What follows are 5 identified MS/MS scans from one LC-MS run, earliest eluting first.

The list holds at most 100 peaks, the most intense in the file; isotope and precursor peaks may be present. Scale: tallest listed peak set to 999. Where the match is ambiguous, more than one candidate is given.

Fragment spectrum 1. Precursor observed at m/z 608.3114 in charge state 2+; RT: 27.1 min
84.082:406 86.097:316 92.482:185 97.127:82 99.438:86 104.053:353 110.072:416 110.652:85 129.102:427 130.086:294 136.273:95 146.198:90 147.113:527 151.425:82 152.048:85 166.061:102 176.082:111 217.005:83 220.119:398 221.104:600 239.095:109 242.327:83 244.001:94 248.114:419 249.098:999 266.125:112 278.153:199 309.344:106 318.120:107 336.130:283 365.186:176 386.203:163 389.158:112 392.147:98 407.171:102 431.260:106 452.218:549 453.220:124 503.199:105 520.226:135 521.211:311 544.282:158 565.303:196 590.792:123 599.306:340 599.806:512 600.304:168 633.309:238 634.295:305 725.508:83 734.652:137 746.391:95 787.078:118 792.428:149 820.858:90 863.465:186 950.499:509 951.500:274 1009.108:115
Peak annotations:
147.113,y1
278.153,y2
365.186,y3
452.218,y4
565.303,y5
792.428,y7
863.465,y8
950.499,y9
544.282,y10 2+
266.125,b2
129.102,y1-H2O
130.086,y1-NH3
248.114,b2-H2O
249.098,b2-NH3
336.130,b3-NH3
407.171,b4-NH3
520.226,b5-H2O
521.211,b5-NH3
633.309,b6-H2O
634.295,b6-NH3
746.391,b7-H2O
599.306,precursor-H2O 2+
386.203,int. SANL
84.082,immonium K-NH3
86.097,immonium L/I
104.053,immonium M
110.072,immonium H
453.220,y4 13C
951.500,y9 13C
Candidate: QHSANLISSMK, probability 0.99
Matched intensity: 67%

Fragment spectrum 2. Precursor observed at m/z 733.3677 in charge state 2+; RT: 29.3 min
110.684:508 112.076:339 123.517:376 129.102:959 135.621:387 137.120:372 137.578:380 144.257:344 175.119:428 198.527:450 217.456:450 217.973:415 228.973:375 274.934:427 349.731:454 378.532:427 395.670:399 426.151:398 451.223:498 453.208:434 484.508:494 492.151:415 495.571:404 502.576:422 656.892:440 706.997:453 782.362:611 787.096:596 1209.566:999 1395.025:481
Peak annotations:
175.119,y1
453.208,y3
782.362,y6
1209.566,y10
Candidate: KQAENLTVEYDR, probability 0.90
Matched intensity: 17%

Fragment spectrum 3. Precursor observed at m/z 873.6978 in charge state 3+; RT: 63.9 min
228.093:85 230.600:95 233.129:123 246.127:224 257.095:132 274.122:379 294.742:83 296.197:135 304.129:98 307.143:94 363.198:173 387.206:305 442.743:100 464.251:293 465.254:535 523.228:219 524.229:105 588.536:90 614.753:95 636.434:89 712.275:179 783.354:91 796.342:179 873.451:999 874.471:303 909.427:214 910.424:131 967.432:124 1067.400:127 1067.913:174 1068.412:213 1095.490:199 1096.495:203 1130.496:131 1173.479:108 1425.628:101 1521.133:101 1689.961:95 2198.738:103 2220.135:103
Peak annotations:
307.143,y2
712.275,y6
967.432,y9
1130.496,y10
1067.400,y19 2+
1173.479,y21 2+
274.122,b2
387.206,b3
246.127,a2
Candidate: IC[Carbamidomethyl]LVC[Carbamidomethyl]SDEASGC[Carbamidomethyl]HYGVVTC[Carbamidomethyl]GSC[Carbamidomethyl]K, probability 0.90
Matched intensity: 23%

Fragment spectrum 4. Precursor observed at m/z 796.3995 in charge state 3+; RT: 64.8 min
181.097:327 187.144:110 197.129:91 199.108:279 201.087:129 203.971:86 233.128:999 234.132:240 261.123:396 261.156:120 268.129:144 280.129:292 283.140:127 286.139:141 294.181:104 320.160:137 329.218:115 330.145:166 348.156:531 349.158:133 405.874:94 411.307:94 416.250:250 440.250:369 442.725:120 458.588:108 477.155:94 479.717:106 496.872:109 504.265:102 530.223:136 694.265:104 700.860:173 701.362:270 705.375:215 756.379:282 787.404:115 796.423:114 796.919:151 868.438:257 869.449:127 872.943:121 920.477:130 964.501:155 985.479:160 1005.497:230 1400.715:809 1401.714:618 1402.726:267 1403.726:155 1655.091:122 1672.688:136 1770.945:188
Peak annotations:
416.250,y4
705.375,y7
868.438,y8
1005.497,y9
1400.715,y13
700.860,y13 2+
920.477,y17 2+
201.087,b2
756.379,y14-NH3 2+
280.129,b3-H2O
530.223,b5-H2O
268.129,int. SPT-H2O
283.140,int. PAN
286.139,int. SPT
330.145,int. PYS-H2O
348.156,int. PYS
440.250,int. PTIQ
349.158,int. PYS 13C
701.362,y13 2+ 13C
869.449,y8 13C
1401.714,y13 13C
1402.726,y13 13C2
1403.726,y13 13C3
Candidate: EAPYSPTIQPANIHYTSTPTAK, probability 0.90
Matched intensity: 53%

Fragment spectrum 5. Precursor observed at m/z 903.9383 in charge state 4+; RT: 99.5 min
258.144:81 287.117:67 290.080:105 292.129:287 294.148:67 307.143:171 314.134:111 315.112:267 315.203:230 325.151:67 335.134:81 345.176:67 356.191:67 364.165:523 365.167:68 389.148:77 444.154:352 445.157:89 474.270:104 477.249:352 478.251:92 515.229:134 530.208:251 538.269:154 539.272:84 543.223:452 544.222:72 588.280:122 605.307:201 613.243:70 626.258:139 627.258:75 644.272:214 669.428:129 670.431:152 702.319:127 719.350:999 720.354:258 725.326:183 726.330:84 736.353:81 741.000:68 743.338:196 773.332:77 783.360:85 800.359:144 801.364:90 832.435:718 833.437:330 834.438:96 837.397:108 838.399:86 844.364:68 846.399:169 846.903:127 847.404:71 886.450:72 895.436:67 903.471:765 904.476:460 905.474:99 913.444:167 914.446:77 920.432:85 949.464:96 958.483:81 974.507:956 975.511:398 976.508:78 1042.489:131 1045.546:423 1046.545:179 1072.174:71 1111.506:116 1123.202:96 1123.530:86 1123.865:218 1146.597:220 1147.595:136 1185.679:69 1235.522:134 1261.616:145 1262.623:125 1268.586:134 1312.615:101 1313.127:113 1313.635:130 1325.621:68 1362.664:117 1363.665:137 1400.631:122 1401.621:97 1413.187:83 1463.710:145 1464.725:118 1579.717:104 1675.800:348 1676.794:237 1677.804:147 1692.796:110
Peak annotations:
307.143,y2
364.165,y3
477.249,y4
605.307,y5
719.350,y6
832.435,y7
974.507,y9
1045.546,y10
1146.597,y11
1261.616,y12
1362.664,y13
1463.710,y14
1675.800,y16
1312.615,y24 2+
588.280,y5-NH3
702.319,y6-NH3
886.450,y8-NH3
258.144,int. EK
290.080,int. C[Carbamidomethyl]E
314.134,int. PDT
315.112,int. PGC[Carbamidomethyl]
356.191,int. INQ
389.148,int. C[Carbamidomethyl]EV
444.154,int. PGC[Carbamidomethyl]E
530.208,int. PDTTD
543.223,int. PGC[Carbamidomethyl]EV
644.272,int. PGC[Carbamidomethyl]EVT
365.167,y3 13C
445.157,int. PGC[Carbamidomethyl]E 13C
478.251,y4 13C
544.222,int. PGC[Carbamidomethyl]EV 13C
720.354,y6 13C
833.437,y7 13C
834.438,y7 13C2
975.511,y9 13C
976.508,y9 13C2
1046.545,y10 13C
1147.595,y11 13C
1262.623,y12 13C
1313.127,y24 2+ 13C
1313.635,y24 2+ 13C2
1363.665,y13 13C
1464.725,y14 13C
1676.794,y16 13C
1677.804,y16 13C2
Candidate: VFPGC[Carbamidomethyl]EVTVGIEKDDKYPDTTDTAAAINQLGC[Carbamidomethyl]K, probability 0.90
Matched intensity: 60%

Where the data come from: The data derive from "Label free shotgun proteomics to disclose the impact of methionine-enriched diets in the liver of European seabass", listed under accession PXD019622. The sample analysed here came from Dicentrarchus labrax. Recorded for this sample: material: liver; time: 85 days of feeding. The digesting enzyme was trypsin. These spectra were measured on Q Exactive.